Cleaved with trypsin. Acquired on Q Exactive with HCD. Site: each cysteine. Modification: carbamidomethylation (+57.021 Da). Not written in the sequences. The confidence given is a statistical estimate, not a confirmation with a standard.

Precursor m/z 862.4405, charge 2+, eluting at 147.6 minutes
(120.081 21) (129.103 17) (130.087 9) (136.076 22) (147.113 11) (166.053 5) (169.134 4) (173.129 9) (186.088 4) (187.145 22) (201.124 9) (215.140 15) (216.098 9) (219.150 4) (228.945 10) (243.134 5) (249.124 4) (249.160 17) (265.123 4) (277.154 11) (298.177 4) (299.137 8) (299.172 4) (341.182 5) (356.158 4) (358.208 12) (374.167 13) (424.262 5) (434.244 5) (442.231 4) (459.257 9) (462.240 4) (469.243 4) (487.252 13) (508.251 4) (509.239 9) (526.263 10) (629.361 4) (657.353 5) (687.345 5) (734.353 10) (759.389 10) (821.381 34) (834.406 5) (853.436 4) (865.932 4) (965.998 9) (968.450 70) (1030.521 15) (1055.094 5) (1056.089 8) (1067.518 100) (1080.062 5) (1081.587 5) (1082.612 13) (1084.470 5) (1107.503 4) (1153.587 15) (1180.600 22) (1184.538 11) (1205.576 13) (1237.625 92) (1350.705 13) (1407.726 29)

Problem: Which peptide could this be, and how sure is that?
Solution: TSQGLGIVFSNGETWK
Probability: 99%
Close rivals: none in contention

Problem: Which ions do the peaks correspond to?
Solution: y1 (147.113), y3 (434.244), y6 (734.353), y7 (821.381), y8 (968.450), y9 (1067.518), y10 (1180.600), y11 (1237.625), y12 (1350.705), y13 (1407.726), b4 (374.167), b5 (487.252), b7 (657.353), y1-18 (129.103), y1-17 (130.087), y14-18^2+ (759.389), b3-18 (299.137), b4-18 (356.158), b5-18 (469.243), b6-18 (526.263), a5 (459.257), a7 (629.361), precursor-18^2+ (853.436), QG internal (186.088), SQ internal (216.098), QGL internal (299.172), imm(F) (120.081)

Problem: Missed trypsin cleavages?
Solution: The peptide contains none.

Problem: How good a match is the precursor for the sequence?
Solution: theoretical_mz=862.4361; error=+5.1 ppm.

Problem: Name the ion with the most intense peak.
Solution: What appears at m/z 1067.518 is y9, namely the last 9 residues (VFSNGETWK), charge 1+.